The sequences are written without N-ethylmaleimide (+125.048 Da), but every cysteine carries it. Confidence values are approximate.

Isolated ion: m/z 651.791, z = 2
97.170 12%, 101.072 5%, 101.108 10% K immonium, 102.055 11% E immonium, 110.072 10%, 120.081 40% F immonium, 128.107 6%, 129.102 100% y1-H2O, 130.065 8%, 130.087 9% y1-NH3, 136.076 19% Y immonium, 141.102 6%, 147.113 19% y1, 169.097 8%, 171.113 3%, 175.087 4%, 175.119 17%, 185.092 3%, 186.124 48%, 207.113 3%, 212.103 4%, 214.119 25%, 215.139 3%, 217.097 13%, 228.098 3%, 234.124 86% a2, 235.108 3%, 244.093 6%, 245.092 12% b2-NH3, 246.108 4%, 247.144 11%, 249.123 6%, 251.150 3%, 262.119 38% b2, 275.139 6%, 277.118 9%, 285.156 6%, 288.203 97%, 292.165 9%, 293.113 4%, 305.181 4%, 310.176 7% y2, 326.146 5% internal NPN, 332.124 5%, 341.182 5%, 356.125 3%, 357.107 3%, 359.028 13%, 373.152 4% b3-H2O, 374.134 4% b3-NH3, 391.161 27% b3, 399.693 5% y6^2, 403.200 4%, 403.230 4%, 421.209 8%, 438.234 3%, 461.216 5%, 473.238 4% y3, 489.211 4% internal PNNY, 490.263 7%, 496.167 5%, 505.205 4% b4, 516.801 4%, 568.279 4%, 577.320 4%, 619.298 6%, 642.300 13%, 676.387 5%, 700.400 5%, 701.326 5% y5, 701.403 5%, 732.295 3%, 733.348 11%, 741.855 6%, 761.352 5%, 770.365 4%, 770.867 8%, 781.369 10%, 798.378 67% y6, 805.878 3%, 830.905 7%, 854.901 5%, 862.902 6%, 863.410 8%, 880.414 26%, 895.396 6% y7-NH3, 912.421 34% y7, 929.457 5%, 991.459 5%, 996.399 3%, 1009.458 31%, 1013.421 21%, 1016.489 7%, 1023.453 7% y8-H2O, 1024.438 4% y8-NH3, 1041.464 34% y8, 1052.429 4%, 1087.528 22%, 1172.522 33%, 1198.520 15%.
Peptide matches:
1. NFENPNNYYK, near certain
Chemical formula: C59H79N15O19
Calculated mass: 1301.5677 Da
Bond coverage: 7 of 9
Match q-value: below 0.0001
Species: Drosophila melanogaster
Looks chimeric with: KYEFNESDLR, charge 2, m/z 650.81; its peaks: y1 175.119, y2 288.203, b2 292.165, y3 403.230, b3 421.209, y4 490.263, b4 568.279, y6 733.348, y7 880.414, y8 1009.458, b8 1013.421, y9 1172.522

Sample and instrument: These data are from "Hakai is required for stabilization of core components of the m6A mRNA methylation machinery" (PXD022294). The sample material stems from Drosophila melanogaster. The enzyme used for digestion was trypsin. Acquisition details: instrument Q Exactive Plus, fragmentation HCD.